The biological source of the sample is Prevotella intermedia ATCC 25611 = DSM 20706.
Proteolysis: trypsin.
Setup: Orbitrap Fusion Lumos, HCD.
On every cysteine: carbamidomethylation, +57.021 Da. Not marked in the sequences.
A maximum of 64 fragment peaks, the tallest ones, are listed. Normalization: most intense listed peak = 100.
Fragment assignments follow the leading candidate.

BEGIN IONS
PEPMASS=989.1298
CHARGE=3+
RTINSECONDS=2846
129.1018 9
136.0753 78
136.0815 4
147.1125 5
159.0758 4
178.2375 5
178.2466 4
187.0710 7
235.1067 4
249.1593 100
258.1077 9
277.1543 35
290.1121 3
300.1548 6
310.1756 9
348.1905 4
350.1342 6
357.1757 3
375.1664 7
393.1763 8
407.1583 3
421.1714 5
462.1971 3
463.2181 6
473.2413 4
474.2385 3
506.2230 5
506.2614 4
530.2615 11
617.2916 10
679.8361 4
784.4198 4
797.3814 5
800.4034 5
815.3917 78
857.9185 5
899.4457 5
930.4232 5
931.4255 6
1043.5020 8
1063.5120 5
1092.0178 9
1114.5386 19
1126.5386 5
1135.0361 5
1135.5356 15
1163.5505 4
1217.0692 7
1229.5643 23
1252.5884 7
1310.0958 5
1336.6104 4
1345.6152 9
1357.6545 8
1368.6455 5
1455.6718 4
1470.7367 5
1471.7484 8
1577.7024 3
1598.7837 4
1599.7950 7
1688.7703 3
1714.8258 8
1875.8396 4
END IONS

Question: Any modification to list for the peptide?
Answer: Negative.

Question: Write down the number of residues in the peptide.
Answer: 26 amino acid residues.

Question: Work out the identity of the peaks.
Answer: 147.1125 y1 +K; 310.1756 y2 +Y; 473.2413 y3 +Y; 530.2615 y4 +G; 617.2916 y5 +S; 815.3917 y7 +PT; 930.4232 y8 +D; 1043.5020 y9 +L; 1114.5386 y10 +A; 1229.5643 y11 +D; 1357.6545 y12 +K; 1470.7367 y13 +L; 1135.0361 y20++; 277.1543 b2 +YI; 348.1905 b3 +A; 463.2181 b4 +D; 129.1018 y1-H2O; 797.3814 y7-H2O; 1336.6104 y24-NH3++; 249.1593 a2; 159.0758 internal AD-CO; 187.0710 internal AD; 235.1067 internal AY; 258.1077 internal ADA; 300.1548 internal IAD; 350.1342 internal DAY; 357.1757 internal DQL; 393.1763 internal SGFT; 407.1583 internal YDQ; 421.1714 internal ADAY; 506.2230 internal PTSGY; 136.0753 Imm-Y; 931.4255 y8 isotope; 1471.7484 y13 isotope

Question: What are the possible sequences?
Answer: YIADAYSGFTYDQLKDALDPTSGYYK
Reliability: 0.99

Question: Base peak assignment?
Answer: The ion at m/z 249.1593 is a2, corresponding to the first 2 residues (YI), charge 1+, minus CO.

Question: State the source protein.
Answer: Thioredoxin (CTM46_08555, A0A2D3LLL8), residues 98 to 123 (other genes whose proteins hold it: 8).

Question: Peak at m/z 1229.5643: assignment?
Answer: m/z 1229.5643 corresponds to y11, i.e. the last 11 residues (DALDPTSGYYK), charge 1+.